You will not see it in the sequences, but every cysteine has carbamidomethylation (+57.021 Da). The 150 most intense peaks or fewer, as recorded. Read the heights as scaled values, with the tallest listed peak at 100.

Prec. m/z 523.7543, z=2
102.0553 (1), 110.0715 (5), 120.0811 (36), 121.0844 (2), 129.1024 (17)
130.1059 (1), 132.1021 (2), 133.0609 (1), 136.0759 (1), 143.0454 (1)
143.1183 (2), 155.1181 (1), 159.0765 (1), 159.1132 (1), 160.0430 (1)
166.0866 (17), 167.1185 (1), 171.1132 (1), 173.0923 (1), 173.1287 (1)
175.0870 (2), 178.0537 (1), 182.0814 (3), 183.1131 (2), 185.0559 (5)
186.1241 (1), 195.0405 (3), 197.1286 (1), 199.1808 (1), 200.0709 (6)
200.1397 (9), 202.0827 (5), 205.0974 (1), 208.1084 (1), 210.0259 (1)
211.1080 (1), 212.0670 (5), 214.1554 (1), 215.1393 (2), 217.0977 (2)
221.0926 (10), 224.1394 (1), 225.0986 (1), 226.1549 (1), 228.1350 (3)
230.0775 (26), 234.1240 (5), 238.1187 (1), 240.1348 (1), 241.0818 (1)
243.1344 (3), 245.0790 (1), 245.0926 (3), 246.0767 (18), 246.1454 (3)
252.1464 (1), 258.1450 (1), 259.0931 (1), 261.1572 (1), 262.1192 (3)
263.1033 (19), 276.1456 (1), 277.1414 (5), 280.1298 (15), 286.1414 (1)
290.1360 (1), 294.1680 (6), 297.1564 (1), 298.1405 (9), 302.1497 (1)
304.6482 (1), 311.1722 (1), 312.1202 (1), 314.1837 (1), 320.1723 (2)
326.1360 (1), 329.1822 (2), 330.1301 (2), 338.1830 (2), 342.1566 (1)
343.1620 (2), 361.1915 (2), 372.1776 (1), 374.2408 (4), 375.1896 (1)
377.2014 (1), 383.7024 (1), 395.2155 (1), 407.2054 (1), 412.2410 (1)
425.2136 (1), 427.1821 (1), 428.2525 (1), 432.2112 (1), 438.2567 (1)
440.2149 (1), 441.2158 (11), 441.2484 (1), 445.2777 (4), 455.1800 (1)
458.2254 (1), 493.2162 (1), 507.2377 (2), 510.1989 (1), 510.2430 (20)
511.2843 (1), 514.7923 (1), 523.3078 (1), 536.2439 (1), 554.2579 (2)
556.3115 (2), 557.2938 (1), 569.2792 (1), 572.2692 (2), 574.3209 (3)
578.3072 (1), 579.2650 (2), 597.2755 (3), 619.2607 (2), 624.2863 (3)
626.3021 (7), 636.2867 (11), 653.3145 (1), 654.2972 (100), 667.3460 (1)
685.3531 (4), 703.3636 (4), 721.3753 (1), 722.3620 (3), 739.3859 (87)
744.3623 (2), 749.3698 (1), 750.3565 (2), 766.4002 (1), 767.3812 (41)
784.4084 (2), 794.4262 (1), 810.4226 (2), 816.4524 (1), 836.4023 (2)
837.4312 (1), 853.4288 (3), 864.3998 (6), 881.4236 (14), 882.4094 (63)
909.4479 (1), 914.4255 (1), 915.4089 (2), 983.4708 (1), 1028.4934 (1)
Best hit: HRTDSGINF [99%]
Modifications: none | Theoretical neutral mass: 1045.4941 Da | Matched intensity: 58% | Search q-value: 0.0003 | Protein's organism: Caenorhabditis elegans | Precursor neutral mass: 1045.494 Da | Order taken from the database: none
Fragment ions:
* 654.2972 = b6
* 739.3859 = a7
* 767.3812 = b7
* 120.0811 = imm. F
* 510.2430 = b4
* 263.1033 = y2-NH3
* 166.0866 = y1
* 280.1298 = y2
* 881.4236 = b8
* 441.2158 = b8++
* 636.2867 = b6-H2O
* 200.1397 = int. IN-CO
* 626.3021 = a6
* 294.1680 = b2
* 864.3998 = b8-NH3
* 110.0715 = imm. H
* 277.1414 = b2-NH3
* 853.4288 = a8
* 228.1350 = int. IN
* 597.2755 = b5
* 262.1192 = y2-H2O
* 579.2650 = b5-H2O
* 121.0844 = imm. F 13C
* 750.3565 = b7-NH3
* 143.1183 = int. GI-CO
* 171.1132 = int. GI
* 569.2792 = a5
* 240.1348 = int. SGI-H2O
* 377.2014 = b3-H2O
* 432.2112 = b8-H2O++
* 493.2162 = b4-NH3
* 375.1896 = b7-H2O++
* 749.3698 = b7-H2O
* 909.4479 = y8
* 395.2155 = b3
* 258.1450 = int. SGI
* 290.1360 = b5-H2O++

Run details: Sample origin: Caenorhabditis elegans. Sample conditions: strain: syp-4::ha(ie29); gfp::cosa-1(meIs8); genotype: HA-tagged SYP-4, GFP-tagged COSA-1; material: meiotic nuclei from germline; time: young adult (48 hours after L1); medium: peptone-enriched nematode growth medium with E. coli OP50; treatment: bait: anti-HA antibody (SYP-4::HA); extract: anti-HA immunoprecipitation, in-gel digestion. Protease used: chymotrypsin.